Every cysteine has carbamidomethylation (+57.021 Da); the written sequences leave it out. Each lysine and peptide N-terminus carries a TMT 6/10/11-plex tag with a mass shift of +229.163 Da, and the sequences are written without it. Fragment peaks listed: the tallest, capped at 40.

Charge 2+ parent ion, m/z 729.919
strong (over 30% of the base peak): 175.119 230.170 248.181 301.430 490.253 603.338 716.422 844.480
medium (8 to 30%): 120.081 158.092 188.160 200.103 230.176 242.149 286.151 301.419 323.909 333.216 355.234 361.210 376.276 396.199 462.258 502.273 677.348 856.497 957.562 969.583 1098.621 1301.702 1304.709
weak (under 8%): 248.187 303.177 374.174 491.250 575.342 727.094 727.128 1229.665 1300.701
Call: MELLQIAQQR
Reliability: almost certain
Theoretical neutral mass: 1457.8227 Da | Explained intensity: 64% | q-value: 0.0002 | Precursor neutral mass: 1457.823 Da
Peak labels:
175.119  y1
303.177  y2
502.273  y4
856.497  y7
969.583  y8
1098.621  y9
361.210  b1
490.253  b2
603.338  b3
716.422  b4
844.480  b5
957.562  b6
158.092  y1-NH3
286.151  y2-NH3
333.216  a1
462.258  a2
575.342  a3
200.103  internal-AQ
242.149  internal-LQ
355.234  internal-LLQ
230.170  cleaved tag

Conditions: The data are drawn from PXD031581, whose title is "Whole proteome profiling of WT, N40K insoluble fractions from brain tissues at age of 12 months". Material from Mus musculus was analysed. Hippocampus extracted with RIPA; insoluble pellet in 8 M urea/2% SDS, in-gel digestion, TMT labeling, basic pH RP-HPLC into 80 fractions, 2.5 h C18 nanoLC gradient, Q Exactive HF data-dependent MS/MS. Digested with trypsin. These are HCD spectra acquired on Q Exactive HF.